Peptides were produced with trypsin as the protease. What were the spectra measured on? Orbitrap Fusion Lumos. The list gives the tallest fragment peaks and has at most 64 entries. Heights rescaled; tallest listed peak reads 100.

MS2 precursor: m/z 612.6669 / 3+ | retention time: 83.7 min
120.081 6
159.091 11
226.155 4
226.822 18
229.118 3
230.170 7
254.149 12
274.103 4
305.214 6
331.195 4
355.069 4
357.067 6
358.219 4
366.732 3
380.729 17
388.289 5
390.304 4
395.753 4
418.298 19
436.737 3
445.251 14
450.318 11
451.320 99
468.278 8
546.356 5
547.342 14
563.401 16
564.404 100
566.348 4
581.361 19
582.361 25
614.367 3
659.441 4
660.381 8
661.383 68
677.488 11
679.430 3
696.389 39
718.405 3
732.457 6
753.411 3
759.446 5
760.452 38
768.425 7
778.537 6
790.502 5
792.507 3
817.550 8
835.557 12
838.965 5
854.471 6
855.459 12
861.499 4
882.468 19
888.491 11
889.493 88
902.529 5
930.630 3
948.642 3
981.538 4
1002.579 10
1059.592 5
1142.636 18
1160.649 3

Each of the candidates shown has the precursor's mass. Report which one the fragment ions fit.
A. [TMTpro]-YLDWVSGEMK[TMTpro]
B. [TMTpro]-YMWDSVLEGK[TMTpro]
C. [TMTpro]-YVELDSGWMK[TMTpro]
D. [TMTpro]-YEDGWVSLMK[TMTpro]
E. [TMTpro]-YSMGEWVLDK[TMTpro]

Selected: A, [TMTpro]-YLDWVSGEMK[TMTpro]. Matched b and y ions stand at 9 for A, 2 for B, 5 for C, 3 for D and 4 for E.

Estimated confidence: confident, 99%
Peak labels:
m/z 451.32: y1
m/z 696.39: b3
m/z 582.36: y2
m/z 882.47: b4
m/z 581.36: b2
m/z 855.46: y5
m/z 159.09: imm(W)
m/z 468.28: b1
m/z 768.43: y4
m/z 305.21: intact tag
m/z 854.47: a4
m/z 981.54: b5
m/z 274.10: int. SGE
Likely also present: [TMTpro]-LENVEIGTILK[TMTpro]/3 at m/z 613.05, with b2 547.34, y2 564.40, b3 661.38, y3 677.49, b4 760.45, y4 778.54, y5 835.56, b5 889.49, y6 948.64, b6 1002.58, b8 1160.65